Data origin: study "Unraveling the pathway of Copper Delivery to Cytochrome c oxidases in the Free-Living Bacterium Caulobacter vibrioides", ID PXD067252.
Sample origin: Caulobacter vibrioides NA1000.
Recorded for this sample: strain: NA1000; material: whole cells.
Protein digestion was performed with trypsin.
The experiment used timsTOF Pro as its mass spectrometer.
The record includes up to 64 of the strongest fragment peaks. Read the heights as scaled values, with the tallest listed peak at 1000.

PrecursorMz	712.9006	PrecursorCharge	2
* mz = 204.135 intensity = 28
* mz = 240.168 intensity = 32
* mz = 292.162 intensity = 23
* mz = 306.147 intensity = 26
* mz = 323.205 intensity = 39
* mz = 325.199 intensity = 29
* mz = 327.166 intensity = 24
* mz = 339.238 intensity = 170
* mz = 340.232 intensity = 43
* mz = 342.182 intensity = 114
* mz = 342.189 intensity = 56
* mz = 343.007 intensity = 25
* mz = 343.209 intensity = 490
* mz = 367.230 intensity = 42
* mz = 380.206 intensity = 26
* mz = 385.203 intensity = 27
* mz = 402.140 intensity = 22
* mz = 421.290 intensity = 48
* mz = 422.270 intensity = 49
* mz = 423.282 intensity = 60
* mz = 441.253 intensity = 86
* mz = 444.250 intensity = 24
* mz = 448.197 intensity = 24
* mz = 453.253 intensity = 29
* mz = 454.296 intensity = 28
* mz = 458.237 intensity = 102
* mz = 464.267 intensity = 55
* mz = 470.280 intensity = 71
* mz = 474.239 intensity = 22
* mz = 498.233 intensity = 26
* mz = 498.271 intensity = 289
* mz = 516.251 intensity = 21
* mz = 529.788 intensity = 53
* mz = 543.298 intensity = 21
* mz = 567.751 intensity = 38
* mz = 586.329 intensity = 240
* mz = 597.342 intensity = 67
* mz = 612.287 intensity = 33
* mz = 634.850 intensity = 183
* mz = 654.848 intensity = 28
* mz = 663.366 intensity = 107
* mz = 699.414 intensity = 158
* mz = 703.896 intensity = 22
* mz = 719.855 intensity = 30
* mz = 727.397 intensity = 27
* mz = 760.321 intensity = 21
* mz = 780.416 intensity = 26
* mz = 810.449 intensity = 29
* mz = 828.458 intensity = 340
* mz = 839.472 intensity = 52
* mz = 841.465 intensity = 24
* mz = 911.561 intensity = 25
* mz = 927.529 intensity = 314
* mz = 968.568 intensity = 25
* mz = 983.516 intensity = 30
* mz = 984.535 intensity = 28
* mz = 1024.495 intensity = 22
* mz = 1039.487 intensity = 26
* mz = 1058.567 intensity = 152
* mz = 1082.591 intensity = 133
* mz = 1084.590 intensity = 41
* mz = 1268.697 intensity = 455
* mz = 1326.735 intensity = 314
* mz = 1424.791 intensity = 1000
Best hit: VGPLMVEIKDPAR
Posterior probability: 99%
Modified residues: none
Mass error: +0.6 ppm
Explained intensity: 77%
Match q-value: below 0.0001
Protein match: ABC-type transporter, permease component (CCNA_02172, A0A0H3C964)
Position in protein: 228-240
Organism: Caulobacter vibrioides
Order not fixed by the main ion series: P3-L4, P11-R13
Fragment assignments:
343.209 → y3
458.237 → y4
586.329 → y5
699.414 → y6
828.458 → y7
927.529 → y8
464.267 → y8²⁺
1058.567 → y9
529.788 → y9²⁺
1268.697 → y11
634.850 → y11²⁺
663.366 → y12²⁺
367.230 → b4
498.271 → b5
597.342 → b6
839.472 → b8
1082.591 → b10
325.199 → y3-H2O
810.449 → y7-H2O
654.848 → y12-NH3²⁺
339.238 → a4
470.280 → a5
703.896 → parent-H2O²⁺
1424.791 → parent
342.182 → PLM internal
441.253 → PLMV internal